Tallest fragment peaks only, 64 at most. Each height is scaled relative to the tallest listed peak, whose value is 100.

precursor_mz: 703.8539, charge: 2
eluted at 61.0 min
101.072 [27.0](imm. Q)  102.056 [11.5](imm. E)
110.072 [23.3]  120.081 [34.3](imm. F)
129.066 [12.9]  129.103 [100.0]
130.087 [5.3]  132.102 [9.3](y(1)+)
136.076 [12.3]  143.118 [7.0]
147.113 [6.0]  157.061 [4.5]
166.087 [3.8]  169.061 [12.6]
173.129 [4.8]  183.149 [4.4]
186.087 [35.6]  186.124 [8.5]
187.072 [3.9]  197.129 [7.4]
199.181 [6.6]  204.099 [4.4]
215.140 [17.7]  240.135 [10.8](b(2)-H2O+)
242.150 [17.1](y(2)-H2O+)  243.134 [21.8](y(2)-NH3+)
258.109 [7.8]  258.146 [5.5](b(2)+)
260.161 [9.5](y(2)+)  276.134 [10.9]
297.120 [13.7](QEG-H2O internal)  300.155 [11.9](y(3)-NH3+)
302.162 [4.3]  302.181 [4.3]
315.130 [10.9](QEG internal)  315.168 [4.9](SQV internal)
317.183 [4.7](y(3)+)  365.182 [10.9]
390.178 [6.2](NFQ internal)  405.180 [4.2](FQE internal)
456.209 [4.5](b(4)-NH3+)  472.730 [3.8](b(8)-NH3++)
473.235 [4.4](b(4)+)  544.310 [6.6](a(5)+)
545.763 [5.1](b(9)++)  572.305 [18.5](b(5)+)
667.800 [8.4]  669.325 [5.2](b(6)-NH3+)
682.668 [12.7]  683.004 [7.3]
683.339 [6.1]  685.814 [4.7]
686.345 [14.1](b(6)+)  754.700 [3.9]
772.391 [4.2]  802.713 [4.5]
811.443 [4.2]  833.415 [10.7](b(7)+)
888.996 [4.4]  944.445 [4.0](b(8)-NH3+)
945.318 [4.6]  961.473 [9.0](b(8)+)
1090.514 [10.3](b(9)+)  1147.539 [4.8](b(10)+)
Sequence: KESQVNFQEGQL
Estimated confidence: 99%
Modified residues: none; Molecular formula: C60H95N17O22; Error: +6.7 ppm; Matched intensity: 44%; Cleavages seen: 9 of 11; From protein: Centromere protein F (CENPF, P49454); Residues: 93-104; Neutral mass: 1405.693 Da

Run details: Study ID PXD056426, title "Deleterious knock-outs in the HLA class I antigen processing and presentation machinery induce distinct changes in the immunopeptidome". The analysed material came from Homo sapiens. Sample conditions: strain: HAP1; material: cultured cells; extract: HLA class I immunopeptides (W6/32 immunoprecipitation). The peptides were measured without protease digestion. Fragmentation by HCD; spectra measured on Q Exactive HF.